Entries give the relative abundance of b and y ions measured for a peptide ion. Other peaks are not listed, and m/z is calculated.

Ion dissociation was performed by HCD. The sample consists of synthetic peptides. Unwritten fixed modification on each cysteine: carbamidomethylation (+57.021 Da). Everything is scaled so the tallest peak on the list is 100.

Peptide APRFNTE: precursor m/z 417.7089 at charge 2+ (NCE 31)
148.060; 66 <y1>
169.097; 4 <b2>
249.108; 31 <y2>
293.658; 5 <b5(2+)>
325.198; 20 <b3>
472.267; 11 <b4>
586.310; 100 <b5>
666.321; 17 <y5>
687.357; 21 <b6>
763.373; 33 <y6>

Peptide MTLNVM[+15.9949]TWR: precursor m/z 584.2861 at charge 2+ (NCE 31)
175.119; 18 <y1>
233.095; 44 <b2>
346.180; 2 <b3>
354.679; 3 <y5(2+)>
361.198; 10 <y2>
411.700; 3 <y6(2+)>
460.222; 9 <b4>
462.246; 28 <y3>
468.242; 13 <y7(2+)>
518.766; 7 <y8(2+)>
559.291; 6 <b5>
609.281; 55 <y4>
708.350; 49 <y5>
822.393; 100 <y6>
935.477; 85 <y7>
1036.524; 38 <y8>

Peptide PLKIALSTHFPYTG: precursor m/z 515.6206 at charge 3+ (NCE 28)
177.087; 74 <y2>
211.144; 12 <b2>
318.726; 3 <b6(2+)>
339.239; 10 <b3>
437.203; 4 <y4>
452.323; 9 <b4>
481.295; 28 <b9(2+)>
523.360; 4 <b5>
554.829; 74 <b10(2+)>
584.271; 3 <y5>
603.356; 38 <b11(2+)>
636.444; 5 <b6>
684.887; 100 <b12(2+)>
735.411; 7 <b13(2+)>
824.524; 4 <b8>
909.410; 4 <y8>
961.583; 3 <b9>
1108.651; 10 <b10>

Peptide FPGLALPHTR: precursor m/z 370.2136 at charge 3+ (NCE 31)
175.119; 9 <y1>
207.116; 6 <y3(2+)>
245.128; 3 <b2>
255.643; 29 <y4(2+)>
276.167; 13 <y2>
302.150; 1 <b3>
312.185; 5 <y5(2+)>
347.703; 3 <y6(2+)>
404.245; 1 <y7(2+)>
413.226; 20 <y3>
415.234; 2 <b4>
432.756; 4 <y8(2+)>
486.271; 2 <b5>
510.278; 100 <y4>
623.362; 16 <y5>
694.399; 28 <y6>
807.484; 4 <y7>
864.505; 11 <y8>

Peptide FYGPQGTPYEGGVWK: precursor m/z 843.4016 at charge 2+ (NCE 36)
147.113; 18 <y1>
311.139; 12 <b2>
333.192; 45 <y2>
368.160; 8 <b3>
432.261; 7 <y3>
468.235; 5 <y8(2+)>
489.282; 11 <y4>
546.303; 39 <y5>
593.272; 1 <b5>
659.825; 6 <y12(2+)>
675.346; 21 <y6>
751.341; 1 <b7>
838.409; 11 <y7>
848.394; 2 <b8>
935.462; 100 <y8>
1036.510; 13 <y9>
1093.531; 31 <y10>
1221.590; 4 <y11>
1318.643; 3 <y12>
1375.664; 5 <y13>

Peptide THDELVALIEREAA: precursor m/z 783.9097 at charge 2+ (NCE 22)
239.114; 33 <b2>
354.141; 8 <b3>
483.183; 8 <b4>
575.278; 17 <y5>
596.267; 25 <b5>
688.362; 25 <y6>
695.336; 33 <b6>
703.867; 33 <b12(2+)>
739.386; 100 <b13(2+)>
766.373; 33 <b7>
801.446; 17 <y7>
872.484; 33 <y8>
879.457; 17 <b8>
971.552; 25 <y9>
992.541; 8 <b9>
1328.706; 25 <y12>

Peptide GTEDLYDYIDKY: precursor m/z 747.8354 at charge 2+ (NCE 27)
159.076; 22 <b2>
182.081; 12 <y1>
288.119; 6 <b3>
310.176; 27 <y2>
403.146; 28 <b4>
425.203; 38 <y3>
490.224; 2 <y7(2+)>
516.230; 23 <b5>
538.287; 19 <y4>
679.293; 9 <b6>
701.350; 29 <y5>
794.320; 5 <b7>
816.377; 50 <y6>
957.384; 7 <b8>
979.441; 100 <y7>
1070.468; 5 <b9>
1092.525; 30 <y8>
1185.495; 2 <b10>
1207.552; 44 <y9>
1313.590; 1 <b11>
1336.594; 21 <y10>

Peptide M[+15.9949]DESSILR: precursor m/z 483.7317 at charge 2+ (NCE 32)
175.119; 29 <y1>
263.070; 31 <b2>
288.203; 28 <y2>
392.112; 16 <b3>
401.287; 24 <y3>
479.144; 1 <b4>
488.319; 43 <y4>
575.351; 100 <y5>
704.394; 62 <y6>
819.421; 48 <y7>

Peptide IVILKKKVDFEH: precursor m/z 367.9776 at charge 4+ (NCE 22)
156.077; 4 <y1>
213.160; 6 <b2>
381.889; 2 <y9(3+)>
419.584; 45 <y10(3+)>
432.188; 2 <y3>
451.740; 3 <y7(2+)>
452.606; 100 <y11(3+)>
515.788; 5 <y8(2+)>
547.215; 1 <y4>
572.330; 17 <y9(2+)>
628.872; 3 <y10(2+)>

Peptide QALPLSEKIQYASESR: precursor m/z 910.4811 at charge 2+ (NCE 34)
175.119; 19 <y1>
200.103; 54 <b2>
262.151; 20 <y2>
313.187; 44 <b3>
478.226; 8 <y4>
549.263; 14 <y5>
649.323; 6 <y11(2+)>
705.865; 6 <y12(2+)>
712.326; 26 <y6>
739.398; 11 <b7>
754.391; 45 <y13(2+)>
810.933; 15 <y14(2+)>
840.385; 45 <y7>
953.469; 42 <y8>
1081.564; 29 <y9>
1210.606; 19 <y10>
1297.638; 49 <y11>
1410.722; 15 <y12>
1507.775; 100 <y13>